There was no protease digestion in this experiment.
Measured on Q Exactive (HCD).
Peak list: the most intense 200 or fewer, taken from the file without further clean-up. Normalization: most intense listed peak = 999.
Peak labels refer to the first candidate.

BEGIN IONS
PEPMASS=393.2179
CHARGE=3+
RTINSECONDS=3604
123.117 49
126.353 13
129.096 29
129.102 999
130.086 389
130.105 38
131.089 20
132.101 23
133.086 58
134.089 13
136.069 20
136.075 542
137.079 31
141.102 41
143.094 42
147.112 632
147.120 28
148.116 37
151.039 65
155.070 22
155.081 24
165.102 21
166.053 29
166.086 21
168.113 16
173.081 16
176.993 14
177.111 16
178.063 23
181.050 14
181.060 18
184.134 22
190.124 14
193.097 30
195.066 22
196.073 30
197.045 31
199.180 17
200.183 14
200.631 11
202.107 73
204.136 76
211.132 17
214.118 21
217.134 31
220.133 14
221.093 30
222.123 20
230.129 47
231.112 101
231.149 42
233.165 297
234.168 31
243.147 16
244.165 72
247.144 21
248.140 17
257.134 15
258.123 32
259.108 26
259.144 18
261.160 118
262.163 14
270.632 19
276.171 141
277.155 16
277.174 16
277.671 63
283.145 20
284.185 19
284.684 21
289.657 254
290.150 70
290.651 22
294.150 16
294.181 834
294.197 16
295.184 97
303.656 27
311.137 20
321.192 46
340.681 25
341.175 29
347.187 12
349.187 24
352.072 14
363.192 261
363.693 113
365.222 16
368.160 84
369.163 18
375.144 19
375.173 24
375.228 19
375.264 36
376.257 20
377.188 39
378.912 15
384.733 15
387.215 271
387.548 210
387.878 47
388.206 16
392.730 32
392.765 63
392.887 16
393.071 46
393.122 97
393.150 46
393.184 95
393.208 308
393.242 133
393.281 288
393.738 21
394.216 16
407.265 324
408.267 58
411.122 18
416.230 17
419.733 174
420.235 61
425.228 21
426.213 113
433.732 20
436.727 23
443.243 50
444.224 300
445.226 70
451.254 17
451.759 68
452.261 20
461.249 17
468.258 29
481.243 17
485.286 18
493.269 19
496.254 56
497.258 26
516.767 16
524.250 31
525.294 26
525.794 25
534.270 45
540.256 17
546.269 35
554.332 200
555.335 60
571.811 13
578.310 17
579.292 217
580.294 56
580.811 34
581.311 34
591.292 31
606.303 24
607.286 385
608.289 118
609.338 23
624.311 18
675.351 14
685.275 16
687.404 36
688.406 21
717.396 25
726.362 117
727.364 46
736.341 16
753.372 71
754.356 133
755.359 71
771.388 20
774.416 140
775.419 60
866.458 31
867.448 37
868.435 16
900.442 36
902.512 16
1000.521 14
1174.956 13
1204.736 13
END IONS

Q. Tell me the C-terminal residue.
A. K, lysine.

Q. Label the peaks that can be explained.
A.
y1	147.11
y2	294.18
y3	407.27
y3²⁺	204.14
y4	554.33
y4²⁺	277.67
y5	717.40
y6	774.42
y7	902.51
y7²⁺	451.76
y8²⁺	525.29
b4	461.25
b5	624.31
b6	771.39
y1-H2O	129.10
y1-NH3	130.09
y2-H2O	276.17
y2-NH3	277.16
b2-H2O	258.12
b2-NH3	259.11
b4-H2O	443.24
b4-NH3	444.22
b4-H2O²⁺	222.12
b5-H2O	606.30
b5-NH3	607.29
b5-H2O²⁺	303.66
b6-H2O	753.37
b6-NH3	754.36
b6-H2O²⁺	377.19
b7-H2O	866.46
b7-H2O²⁺	433.73
a2	248.14
parent-H2O³⁺	387.22
internal GY-CO	193.10
internal GY	221.09
internal FI-CO	233.17
internal FI	261.16
internal YF-CO	283.15
internal YF	311.14
internal KGY	349.19
internal GYF	368.16
internal GYFI	481.24
internal FKGY	496.25
imm Y	136.08
y1-H2O iso1	130.11
y1-NH3 iso1	131.09
imm Y iso1	137.08
y1 iso1	148.12
internal FI-CO iso1	234.17
internal FI iso1	262.16
y2-H2O iso1	277.17
y2 iso1	295.18
internal GYF iso1	369.16
parent-H2O³⁺ iso1	387.55
parent-H2O³⁺ iso2	387.88
y3 iso1	408.27
b4-NH3 iso1	445.23
y7²⁺ iso1	452.26
internal FKGY iso1	497.26
y8²⁺ iso1	525.79
y4 iso1	555.34
b5-NH3 iso1	608.29
b6-NH3 iso1	755.36
y6 iso1	775.42

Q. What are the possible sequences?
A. QFKGYFIFK (confidence 99%)

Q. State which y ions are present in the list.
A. y1, y2, y3, y4, y5, y6, y7 and y8.